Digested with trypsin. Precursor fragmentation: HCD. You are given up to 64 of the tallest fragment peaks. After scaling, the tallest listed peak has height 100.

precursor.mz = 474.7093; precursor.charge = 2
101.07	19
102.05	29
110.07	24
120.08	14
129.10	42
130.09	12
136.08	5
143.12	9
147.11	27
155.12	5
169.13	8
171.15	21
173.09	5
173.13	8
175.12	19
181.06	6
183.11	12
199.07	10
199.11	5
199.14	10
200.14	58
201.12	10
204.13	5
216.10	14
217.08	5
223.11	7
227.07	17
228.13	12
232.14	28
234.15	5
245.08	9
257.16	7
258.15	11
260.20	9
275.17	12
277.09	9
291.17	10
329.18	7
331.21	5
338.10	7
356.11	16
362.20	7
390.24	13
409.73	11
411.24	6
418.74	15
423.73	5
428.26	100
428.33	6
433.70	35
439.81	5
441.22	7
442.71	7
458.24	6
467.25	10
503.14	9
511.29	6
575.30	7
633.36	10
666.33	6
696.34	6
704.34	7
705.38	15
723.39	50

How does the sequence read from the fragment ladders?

Neutral precursor mass: 947.404 Da, from m/z 474.7093 at charge 2+.

Stepping through the y ions from the C-terminus, beginning from water plus a proton (19.018):
y1 175.12: +156.10 = R
y2 232.14: +57.02 = G
y3 331.21: +99.07 = V
y4 428.26: +97.05 = P
y5 575.30: +147.04 = M(+15.99)
y6 704.34: +129.04 = E
Final y -> MH+: 244.07 = a gap that may be D + E, or M(+15.99) + P (this step gives no order)

So far the sequence reads (244.07 Da)EM[Oxidation]PVGR, with masses in place of the unread parts.

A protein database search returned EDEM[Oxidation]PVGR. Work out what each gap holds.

244.07: ED, 244.070 by calculation
Its calculated mass is 947.402 Da, and the precursor gives 947.404.

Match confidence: almost certain, 99%
Peak annotations: 102.05 a1 | 175.12 y1 | 217.08 a2 | 227.07 b2-H2O | 232.14 y2 | 245.08 b2 | 331.21 y3 | 356.11 b3-H2O | 411.24 y4-NH3 | 428.26 y4 | 442.71 precursor-CH4SO 2+ | 503.14 b4-H2O | 575.30 y5 | 704.34 y6